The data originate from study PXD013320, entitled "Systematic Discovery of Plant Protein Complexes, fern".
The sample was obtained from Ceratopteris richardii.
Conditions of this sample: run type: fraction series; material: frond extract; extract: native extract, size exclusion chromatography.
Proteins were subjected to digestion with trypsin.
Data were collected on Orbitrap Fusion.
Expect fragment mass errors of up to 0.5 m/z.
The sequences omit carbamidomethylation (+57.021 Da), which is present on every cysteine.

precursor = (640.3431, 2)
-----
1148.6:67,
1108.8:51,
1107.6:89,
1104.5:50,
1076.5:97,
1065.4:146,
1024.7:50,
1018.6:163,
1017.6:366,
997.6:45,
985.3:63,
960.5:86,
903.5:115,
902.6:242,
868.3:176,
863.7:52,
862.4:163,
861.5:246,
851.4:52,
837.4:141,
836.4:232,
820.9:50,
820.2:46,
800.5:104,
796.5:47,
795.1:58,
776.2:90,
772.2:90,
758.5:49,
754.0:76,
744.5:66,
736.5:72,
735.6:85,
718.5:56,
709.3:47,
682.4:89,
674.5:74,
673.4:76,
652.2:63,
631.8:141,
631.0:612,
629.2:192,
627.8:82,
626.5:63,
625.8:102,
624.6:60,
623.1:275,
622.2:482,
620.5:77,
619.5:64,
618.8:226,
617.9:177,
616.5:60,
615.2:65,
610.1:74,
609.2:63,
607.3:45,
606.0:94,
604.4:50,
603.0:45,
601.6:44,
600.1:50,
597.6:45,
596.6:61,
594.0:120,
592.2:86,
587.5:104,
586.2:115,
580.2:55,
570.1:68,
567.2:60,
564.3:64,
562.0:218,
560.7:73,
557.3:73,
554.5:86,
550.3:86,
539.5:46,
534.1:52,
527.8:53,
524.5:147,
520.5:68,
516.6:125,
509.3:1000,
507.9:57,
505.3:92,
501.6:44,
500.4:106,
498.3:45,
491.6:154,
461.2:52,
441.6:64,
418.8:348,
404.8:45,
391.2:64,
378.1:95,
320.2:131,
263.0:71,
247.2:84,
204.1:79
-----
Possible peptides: {"MMDPVLILYGK": 0.85}
Calculated monoisotopic mass: 1278.6716 Da
Precursor error: +0.0 ppm
Explained intensity: 26%
Bonds covered: 5 of 10
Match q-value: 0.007
From protein: Fatty acyl-CoA reductase (KP509_13G009800, A0A8T2TBA4)
Residues: 368-378
Taxon: Ceratopteris richardii
Observed mass: 1278.672 Da
Peak annotations: 204.1 y2+; 263.0 b2+; 378.1 b3+; 509.3 y9++; 631.0 prec-H2O++; 800.5 b7+; 902.6 y8+; 903.5 y8+ isotope; 1017.6 y9+; 1018.6 y9+ isotope; 1076.5 b9+; 1148.6 y10+